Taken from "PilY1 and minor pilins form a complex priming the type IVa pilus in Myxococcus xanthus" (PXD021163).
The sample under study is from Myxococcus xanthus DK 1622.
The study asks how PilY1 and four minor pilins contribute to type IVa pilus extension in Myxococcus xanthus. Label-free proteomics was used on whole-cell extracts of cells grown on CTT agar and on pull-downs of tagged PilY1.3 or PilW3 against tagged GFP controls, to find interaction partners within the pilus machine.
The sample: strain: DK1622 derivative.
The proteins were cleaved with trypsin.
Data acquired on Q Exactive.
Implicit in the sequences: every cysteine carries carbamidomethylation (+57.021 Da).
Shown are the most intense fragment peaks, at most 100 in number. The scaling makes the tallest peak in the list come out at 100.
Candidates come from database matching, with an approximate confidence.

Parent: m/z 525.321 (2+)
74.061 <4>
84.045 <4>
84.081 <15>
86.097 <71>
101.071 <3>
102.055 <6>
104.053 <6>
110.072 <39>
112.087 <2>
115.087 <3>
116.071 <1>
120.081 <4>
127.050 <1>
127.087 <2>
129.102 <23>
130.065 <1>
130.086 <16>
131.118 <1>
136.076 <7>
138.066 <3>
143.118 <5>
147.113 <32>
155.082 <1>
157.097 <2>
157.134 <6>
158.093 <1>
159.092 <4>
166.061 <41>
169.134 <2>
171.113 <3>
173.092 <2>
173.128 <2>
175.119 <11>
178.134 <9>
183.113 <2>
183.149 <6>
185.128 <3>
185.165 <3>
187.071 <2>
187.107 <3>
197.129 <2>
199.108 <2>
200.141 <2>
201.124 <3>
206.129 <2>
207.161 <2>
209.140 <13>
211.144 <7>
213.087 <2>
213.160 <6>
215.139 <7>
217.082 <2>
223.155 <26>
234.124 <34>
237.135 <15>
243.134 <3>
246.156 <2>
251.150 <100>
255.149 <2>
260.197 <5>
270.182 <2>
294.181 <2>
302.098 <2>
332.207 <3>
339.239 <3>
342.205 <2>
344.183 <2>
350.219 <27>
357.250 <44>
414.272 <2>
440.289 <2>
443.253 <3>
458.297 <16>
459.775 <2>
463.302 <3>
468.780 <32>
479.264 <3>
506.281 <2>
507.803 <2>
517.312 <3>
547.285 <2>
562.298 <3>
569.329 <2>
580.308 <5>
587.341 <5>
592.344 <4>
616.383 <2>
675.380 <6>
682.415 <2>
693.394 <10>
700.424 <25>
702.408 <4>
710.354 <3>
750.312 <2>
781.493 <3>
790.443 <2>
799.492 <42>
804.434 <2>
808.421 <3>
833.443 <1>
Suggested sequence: LHVLETPLK (high, 99%)
Modifications: none | Formula: C49H84N12O13 | Calculated mass: 1048.6281 Da | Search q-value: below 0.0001 | Protein: 3-oxoacid CoA-transferase family, subunit A (MXAN_3790, Q1D5V1) | Neutral mass: 1048.627 Da | Order not shown by the fragments: none
Fragment annotation: y1 147.113; y2 260.197; y3 357.250; y4 458.297; y5 587.341; y6 700.424; y7 799.492; y8^2 468.780; b2 251.150; b3 350.219; b4 463.302; b5 592.344; b6 693.394; b7 790.443; y1-18 129.102; y1-17 130.086; y3-18 339.239; y4-18 440.289; y5-18 569.329; y6-18 682.415; y6-17^2 342.205; y8-18^2 459.775; b3-18 332.207; b6-18 675.380; a2 223.155; int. TP-28 171.113; int. PL-28 183.149; int. VL-28 185.165; int. TP 199.108; int. HV-28 209.140; int. PL 211.144; int. VL 213.160; int. LE-28 215.139; int. HV 237.135; int. LE 243.134; int. LET 344.183; int. VLET 443.253; int. HVLE 479.264; Imm-T 74.061; Imm-E-18 84.045; Imm-K-17 84.081; Imm-L/I 86.097; Imm-E 102.055; Imm-H 110.072